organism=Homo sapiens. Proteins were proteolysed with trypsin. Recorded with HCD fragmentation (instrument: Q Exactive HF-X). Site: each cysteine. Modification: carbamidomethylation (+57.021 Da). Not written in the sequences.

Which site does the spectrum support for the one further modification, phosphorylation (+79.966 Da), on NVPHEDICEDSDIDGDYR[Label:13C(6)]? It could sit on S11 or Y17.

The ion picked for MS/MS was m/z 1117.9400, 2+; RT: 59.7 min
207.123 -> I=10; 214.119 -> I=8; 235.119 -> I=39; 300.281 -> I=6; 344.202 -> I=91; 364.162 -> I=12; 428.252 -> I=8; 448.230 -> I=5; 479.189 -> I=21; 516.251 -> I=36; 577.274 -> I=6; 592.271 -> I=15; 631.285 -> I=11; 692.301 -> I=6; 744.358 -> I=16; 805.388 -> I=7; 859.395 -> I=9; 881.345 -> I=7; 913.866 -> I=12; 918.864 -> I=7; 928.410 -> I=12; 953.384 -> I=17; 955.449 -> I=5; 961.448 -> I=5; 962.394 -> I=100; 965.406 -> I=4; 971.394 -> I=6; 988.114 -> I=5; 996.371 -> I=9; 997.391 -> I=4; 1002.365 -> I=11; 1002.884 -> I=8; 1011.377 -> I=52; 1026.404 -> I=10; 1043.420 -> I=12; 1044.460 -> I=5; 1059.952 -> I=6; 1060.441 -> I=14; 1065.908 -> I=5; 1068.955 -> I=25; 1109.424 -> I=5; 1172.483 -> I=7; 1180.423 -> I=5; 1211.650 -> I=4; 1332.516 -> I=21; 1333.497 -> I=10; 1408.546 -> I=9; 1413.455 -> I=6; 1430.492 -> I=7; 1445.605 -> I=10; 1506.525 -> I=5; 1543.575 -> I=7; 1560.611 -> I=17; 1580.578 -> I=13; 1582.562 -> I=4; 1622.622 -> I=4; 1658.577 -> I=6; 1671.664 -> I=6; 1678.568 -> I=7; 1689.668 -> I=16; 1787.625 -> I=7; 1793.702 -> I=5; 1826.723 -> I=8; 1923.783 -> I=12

Evidence: y2 at 344.202, y4 at 516.251 and y6 at 744.358. Fits S11. Does not fit Y17. The modification is assigned to S11: NVPHEDICEDS[Phospho]DIDGDYR[Label:13C(6)].

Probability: 99%
Marked peaks: y16-98^2 = 962.394, y2 = 344.202, y16^2 = 1011.377, int(PH) = 235.119, y4 = 516.251, precursor-98^2 = 1068.955, y11-98 = 1332.516, int(PHED) = 479.189, y13-98 = 1560.611, y6 = 744.358, y14-98 = 1689.668, int(PHEDI) = 592.271, int(PHE) = 364.162, y15-98^2 = 913.866, y16-98 = 1923.783, y9-98 = 1043.420, y8-98 = 928.410, y16-18^2 = 1002.365, y5 = 631.285, y12-98 = 1445.605, y8 = 1026.404, int(PH-28) = 207.123, y7 = 859.395, b2 = 214.119, y16-17^2 = 1002.884, y15-98 = 1826.723, y14 = 1787.625, y10-98 = 1172.483, y11 = 1430.492, b7 = 805.388, y12 = 1543.575, b5 = 577.274, y13 = 1658.577, y11-17 = 1413.455, b6 = 692.301, b16-98 = 1793.702, precursor-17^2 = 1109.424, b4 = 448.230, b8 = 965.406